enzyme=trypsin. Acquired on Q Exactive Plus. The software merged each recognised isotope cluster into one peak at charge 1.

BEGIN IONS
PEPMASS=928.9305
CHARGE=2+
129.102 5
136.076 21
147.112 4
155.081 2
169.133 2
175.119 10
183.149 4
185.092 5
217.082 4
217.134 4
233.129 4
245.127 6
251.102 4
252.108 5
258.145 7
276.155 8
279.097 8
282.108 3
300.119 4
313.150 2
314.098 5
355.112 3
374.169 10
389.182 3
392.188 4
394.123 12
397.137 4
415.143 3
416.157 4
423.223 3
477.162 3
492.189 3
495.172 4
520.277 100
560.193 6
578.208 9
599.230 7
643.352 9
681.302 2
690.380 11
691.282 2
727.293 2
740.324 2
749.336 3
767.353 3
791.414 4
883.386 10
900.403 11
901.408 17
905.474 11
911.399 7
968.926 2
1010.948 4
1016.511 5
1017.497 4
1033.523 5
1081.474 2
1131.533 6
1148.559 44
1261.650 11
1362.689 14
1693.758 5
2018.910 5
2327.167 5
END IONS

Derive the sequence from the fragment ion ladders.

Precursor neutral mass is 1855.846 Da (m/z 928.9305, charge state 2+).

The y-ion series, read from the C-terminus, with a start of 19.018 (water plus a proton):
y1 147.112: +128.094 = K
y2 276.155: +129.043 = E
y3 423.223: +147.068 = F
y4 520.277: +97.054 = P
y6 690.380: +170.103 = tentatively A + V, or G + L/I, order unknown
y8 905.474: +215.094 = tentatively N + T, or Q + S, order unknown
y9 1033.523: +128.049 = Q
y10 1148.559: +115.036 = D
y11 1261.650: +113.091 = L/I
y12 1362.689: +101.039 = T
Delta (MH+ - last y): 494.16 = a gap (residues unknown)

b ladder, starting at 1.007 for a proton, read from the N-terminus:
b2 279.097: +278.090 = tentatively D + Y, or F + M, or M + M(+15.99), order unknown
b3 394.123: +115.026 = D
b4 495.172: +101.049 = T

That gives <gap 278.090>DTTLDQ<gap 215.094><gap 170.103>PFEK; these steps do not settle the rest. Mass does not tell L from I, so L stands for either.

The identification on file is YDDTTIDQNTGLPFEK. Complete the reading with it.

278.090 = YD (calculated 278.090)
215.094 = NT (calculated 215.091)
170.103 = GL (calculated 170.106)
The whole peptide comes to 1855.848 Da, against 1855.846 measured.

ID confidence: 99%
Interpreted peaks:
129.102 y1-H2O
136.076 imm Y
147.112 y1
217.082 int DT
217.134 int PF-CO
245.127 int PF
251.102 a2
258.145 y2-H2O
276.155 y2
279.097 b2
374.169 int PFE
394.123 b3
423.223 y3
477.162 b4-H2O
495.172 b4
520.277 y4
578.208 b5-H2O
690.380 y6
905.474 y8
1016.511 y9-NH3
1033.523 y9
1131.533 y10-NH3
1148.559 y10
1261.650 y11
1362.689 y12